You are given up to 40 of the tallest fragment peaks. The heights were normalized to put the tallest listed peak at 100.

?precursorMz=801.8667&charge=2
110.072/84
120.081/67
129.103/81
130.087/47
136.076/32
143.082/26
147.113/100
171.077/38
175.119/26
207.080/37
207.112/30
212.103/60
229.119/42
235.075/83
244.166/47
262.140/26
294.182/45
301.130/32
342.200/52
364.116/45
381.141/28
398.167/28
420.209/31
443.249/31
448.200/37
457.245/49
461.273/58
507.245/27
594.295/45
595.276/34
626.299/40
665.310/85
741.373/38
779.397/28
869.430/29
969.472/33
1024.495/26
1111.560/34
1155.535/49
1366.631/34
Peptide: M(ox)SEQELQFHYFK
Match probability: 99%
Theoretical neutral mass: 1601.7184 Da
Precursor error: +0.3 ppm
Bonds covered: 8 of 11
Residues whose order the peaks leave open: M1-S2, E5-L6, F8-H9
Peaks accounted for: y1 at 147.113; immonium H at 110.072; b2 at 235.075; y1-H2O at 129.103; immonium F at 120.081; y3 at 457.245; y1-NH3 at 130.087; b3 at 364.116; y2 at 294.182; y5 at 741.373; b2-CH4SO at 171.077; a2 at 207.080; internal-FHY at 448.200; y8 at 1111.560; immonium Y at 136.076; internal-HY at 301.130; y6 at 869.430

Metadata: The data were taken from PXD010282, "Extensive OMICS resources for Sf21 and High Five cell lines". Species in the dataset: Spodoptera frugiperda and Trichoplusia ni. Sample details: strain: Sf21; material: cells; extract: tryptic peptides, high pH reversed-phase prefractionated; method: MaxQuant Andromeda peak list, HCD FTMS. The protease used was trypsin. The software merged each recognised isotope cluster into one peak at charge 1.